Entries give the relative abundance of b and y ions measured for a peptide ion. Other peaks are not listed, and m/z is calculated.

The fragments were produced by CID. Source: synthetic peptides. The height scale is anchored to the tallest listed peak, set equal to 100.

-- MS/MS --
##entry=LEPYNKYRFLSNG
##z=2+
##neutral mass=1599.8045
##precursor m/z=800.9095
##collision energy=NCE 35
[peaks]
503.250 3.0 "b4"
537.267 2.0 "y5"
549.788 2.0 "y9++"
631.320 2.0 "y10++"
662.856 3.0 "b10++"
679.846 100.0 "y11++"
693.368 4.0 "y6"
706.372 2.0 "b11++"
744.367 3.0 "y12++"
745.388 1.0 "b6"
763.394 5.0 "b12++"
856.431 8.0 "y7"
908.451 1.0 "b7"
984.526 3.0 "y8"
1064.552 2.0 "b8"
1098.569 4.0 "y9"
1358.685 4.0 "y11"

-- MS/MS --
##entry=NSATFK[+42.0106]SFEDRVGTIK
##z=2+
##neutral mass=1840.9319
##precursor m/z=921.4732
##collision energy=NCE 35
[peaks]
361.245 4.0 "y3"
374.167 4.0 "b4"
418.266 14.0 "y4"
459.256 2.0 "y8++"
463.224 1.0 "b8++"
517.334 7.0 "y5"
521.235 3.0 "b5"
585.259 3.0 "b10++"
661.359 11.0 "y11++"
663.310 8.0 "b11++"
673.436 100.0 "y6"
691.341 10.0 "b6"
734.893 16.0 "y12++"
741.355 14.0 "b13++"
778.373 16.0 "b7"
785.417 55.0 "y13++"
788.462 32.0 "y7"
791.878 15.0 "b14++"
820.936 60.0 "y14++"
848.420 9.0 "b15++"
864.452 23.0 "y15++"
925.441 2.0 "b8"
1054.484 6.0 "b9"
1064.573 40.0 "y9"
1151.605 83.0 "y10"
1169.511 29.0 "b10"
1321.711 48.0 "y11"
1325.612 16.0 "b11"
1424.680 29.0 "b12"
1468.779 33.0 "y12"
1481.702 20.0 "b13"
1569.827 13.0 "y13"
1582.750 13.0 "b14"
1640.864 4.0 "y14"
1695.834 27.0 "b15"

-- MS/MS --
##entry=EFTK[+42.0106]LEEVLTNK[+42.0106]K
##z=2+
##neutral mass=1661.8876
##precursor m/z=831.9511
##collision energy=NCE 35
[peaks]
277.118 1.0 "b2"
317.218 16.0 "y2"
378.166 1.0 "b3"
431.261 38.0 "y3"
532.309 100.0 "y4"
548.271 4.0 "b4"
616.824 1.0 "b10++"
643.372 40.0 "y10++"
645.393 83.0 "y5"
661.356 15.0 "b5"
693.896 31.0 "y11++"
744.461 33.0 "y6"
758.898 6.0 "b12++"
767.430 3.0 "y12++"
790.398 11.0 "b6"
873.504 43.0 "y7"
919.441 11.0 "b7"
1002.547 83.0 "y8"
1018.509 35.0 "b8"
1115.631 52.0 "y9"
1131.593 47.0 "b9"
1232.641 19.0 "b10"
1285.736 8.0 "y10"
1346.684 5.0 "b11"
1386.784 4.0 "y11"
1516.789 12.0 "b12"

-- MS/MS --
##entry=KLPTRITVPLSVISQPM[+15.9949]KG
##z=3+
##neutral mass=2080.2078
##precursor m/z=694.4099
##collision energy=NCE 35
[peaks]
242.186 3.0 "b2"
298.698 2.0 "b5++"
351.170 1.0 "y3"
355.240 1.0 "b6++"
448.222 14.0 "y4"
455.298 8.0 "b8++"
503.824 3.0 "b9++"
538.294 2.0 "y10++"
560.366 8.0 "b10++"
576.281 4.0 "y5"
586.821 20.0 "y11++"
596.388 3.0 "b5"
603.882 9.0 "b11++"
636.355 4.0 "y12++"
653.416 24.0 "b12++"
663.313 29.0 "y6"
709.958 11.0 "b13++"
743.421 2.0 "y14++"
753.474 9.0 "b14++"
776.397 19.0 "y7"
810.520 2.0 "b7"
817.504 19.0 "b15++"
821.471 1.0 "y15++"
866.030 4.0 "b16++"
871.995 1.0 "y16++"
875.466 6.0 "y8"
909.588 18.0 "b8"
920.522 100.0 "y17++"
939.548 13.0 "b17++"
962.498 10.0 "y9"
977.064 31.0 "y18++"
1075.582 1.0 "y10"
1119.725 1.0 "b10"
1172.634 6.0 "y11"

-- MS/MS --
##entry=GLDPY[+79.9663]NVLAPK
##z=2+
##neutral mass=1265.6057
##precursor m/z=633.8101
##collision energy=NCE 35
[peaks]
244.166 3.0 "y2"
286.140 3.0 "b3"
315.203 4.0 "y3"
491.244 100.0 "y8++"
548.757 47.0 "y9++"
952.418 5.0 "b8"
981.481 14.0 "y8"
1023.455 5.0 "b9"
1096.507 3.0 "y9"

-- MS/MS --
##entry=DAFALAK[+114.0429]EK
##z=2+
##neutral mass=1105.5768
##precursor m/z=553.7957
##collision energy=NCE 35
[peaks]
187.071 4.0 "b2"
276.155 7.0 "y2"
334.140 13.0 "b3"
351.711 1.0 "y5++"
387.229 10.0 "y6++"
405.177 23.0 "b4"
416.222 2.0 "b7++"
460.764 60.0 "y7++"
480.743 4.0 "b8++"
496.282 42.0 "y8++"
518.261 76.0 "b5"
589.330 100.0 "y4"
702.414 65.0 "y5"
773.452 51.0 "y6"
831.436 10.0 "b7"
920.520 11.0 "y7"
960.479 12.0 "b8"

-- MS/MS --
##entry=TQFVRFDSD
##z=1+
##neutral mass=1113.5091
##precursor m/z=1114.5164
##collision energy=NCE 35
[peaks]
377.182 3.0 "b3"
632.352 10.0 "b5"
639.273 2.0 "y5"
779.420 3.0 "b6"
885.410 3.0 "y7"
894.447 100.0 "b7"
981.479 14.0 "b8"
1013.469 2.0 "y8"